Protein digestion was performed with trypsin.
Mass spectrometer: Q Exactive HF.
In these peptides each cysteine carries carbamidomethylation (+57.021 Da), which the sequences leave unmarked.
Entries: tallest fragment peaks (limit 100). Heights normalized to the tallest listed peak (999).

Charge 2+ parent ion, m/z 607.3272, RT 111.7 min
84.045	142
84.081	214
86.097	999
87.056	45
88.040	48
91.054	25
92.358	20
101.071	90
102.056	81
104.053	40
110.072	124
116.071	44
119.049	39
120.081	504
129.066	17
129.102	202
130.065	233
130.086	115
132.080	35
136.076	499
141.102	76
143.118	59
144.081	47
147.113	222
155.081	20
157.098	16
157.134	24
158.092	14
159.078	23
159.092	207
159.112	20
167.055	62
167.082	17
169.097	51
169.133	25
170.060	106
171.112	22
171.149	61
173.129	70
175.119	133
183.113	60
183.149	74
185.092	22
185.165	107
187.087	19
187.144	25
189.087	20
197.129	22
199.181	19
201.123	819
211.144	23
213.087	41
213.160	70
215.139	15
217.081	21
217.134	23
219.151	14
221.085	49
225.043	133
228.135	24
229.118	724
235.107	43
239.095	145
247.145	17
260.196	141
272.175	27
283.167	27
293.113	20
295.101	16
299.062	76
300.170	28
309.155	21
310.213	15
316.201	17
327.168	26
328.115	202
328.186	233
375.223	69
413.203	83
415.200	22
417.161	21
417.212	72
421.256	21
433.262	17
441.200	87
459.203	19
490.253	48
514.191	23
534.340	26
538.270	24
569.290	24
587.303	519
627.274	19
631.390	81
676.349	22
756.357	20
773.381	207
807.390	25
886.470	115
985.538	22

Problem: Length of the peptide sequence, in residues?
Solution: The peptide is 10 residues long.

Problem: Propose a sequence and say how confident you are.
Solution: {"DLVLWPDDLK": "99%"}

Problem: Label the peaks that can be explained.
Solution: {"147.113": "y_1 +K", "260.196": "y_2 +L", "375.223": "y_3 +D", "490.253": "y_4 +D", "587.303": "y_5 +P", "773.381": "y_6 +W", "886.470": "y_7 +L", "985.538": "y_8 +V", "229.118": "b_2 +DL", "328.186": "b_3 +V", "129.102": "y_1-H2O", "130.086": "y_1-NH3", "569.290": "y_5-H2O", "756.357": "y_6-NH3", "88.040": "a_1", "201.123": "a_2", "185.092": "int PD-CO", "185.165": "int LV-CO", "213.087": "int PD", "213.160": "int LV", "272.175": "int LW-CO", "300.170": "int LW", "328.115": "int PDD", "441.200": "int PDDL", "514.191": "int WPDD", "84.081": "immonium K-NH3", "86.097": "immonium L/I", "159.092": "immonium W"}

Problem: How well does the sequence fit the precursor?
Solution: That is an error of +0.7 ppm, since the calculated m/z is 607.3268.

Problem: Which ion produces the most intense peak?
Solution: Identity of m/z 86.097: immonium L/I - the immonium ion of leucine or isoleucine.